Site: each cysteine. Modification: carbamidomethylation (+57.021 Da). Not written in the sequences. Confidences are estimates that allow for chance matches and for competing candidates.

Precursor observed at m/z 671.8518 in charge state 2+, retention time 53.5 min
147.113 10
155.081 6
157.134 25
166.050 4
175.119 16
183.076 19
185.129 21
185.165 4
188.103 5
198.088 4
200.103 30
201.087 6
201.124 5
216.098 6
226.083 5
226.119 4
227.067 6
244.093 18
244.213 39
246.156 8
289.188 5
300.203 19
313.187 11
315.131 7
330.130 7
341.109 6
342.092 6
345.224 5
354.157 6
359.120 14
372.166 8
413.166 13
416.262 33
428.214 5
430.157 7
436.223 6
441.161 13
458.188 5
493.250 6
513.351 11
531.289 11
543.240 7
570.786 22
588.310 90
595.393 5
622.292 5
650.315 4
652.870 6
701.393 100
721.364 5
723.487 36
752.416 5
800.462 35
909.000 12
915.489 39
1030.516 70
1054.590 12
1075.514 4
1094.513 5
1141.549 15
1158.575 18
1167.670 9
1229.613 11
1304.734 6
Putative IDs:
  LAQDDVLGDAVAR - firm
Modified residues: none | Molecular formula: C56H95N17O21 | Mass error: +0.2 ppm | Bond coverage: 12 of 12 | Organism: Entamoeba histolytica | Residues whose order the peaks leave open: none
Ions assigned: a2+ at 157.134; y1+ at 175.119; b2+ at 185.129; QD-CO internal at 216.098; QD internal at 244.093; y2+ at 246.156; b3+ at 313.187; AQD internal at 315.131; DDV internal at 330.130; y3+ at 345.224; QDD internal at 359.120; y4+ at 416.262; b4+ at 428.214; AQDD internal at 430.157; QDDV internal at 458.188; y5+ at 531.289; b5+ at 543.240; y11-H2O++ at 570.786; y6+ at 588.310; y7+ at 701.393; y8+ at 800.462; y9+ at 915.489; y10+ at 1030.516; y11-NH3+ at 1141.549; y11+ at 1158.575; y12+ at 1229.613
Looks chimeric with: AQAELAQHIESDPLPLRK/3 at m/z 672.70, with y1+ at 147.113; b2+ at 200.103; y4+ at 513.351; y6+ at 723.487; y9+ at 1054.590; y10+ at 1167.670; y11+ at 1304.734

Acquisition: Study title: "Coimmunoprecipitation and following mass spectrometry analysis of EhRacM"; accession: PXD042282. The sample derives from Entamoeba histolytica HM-1:IMSS. Sample details: strain: HM-1:IMSS; material: trophozoites; genotype: HA-EhRacM overexpression; treatment: DSP crosslinking; medium: BIS medium; extract: anti-HA co-immunoprecipitation eluate. The proteins were cleaved with trypsin. The instrument in this experiment was Orbitrap Fusion Lumos.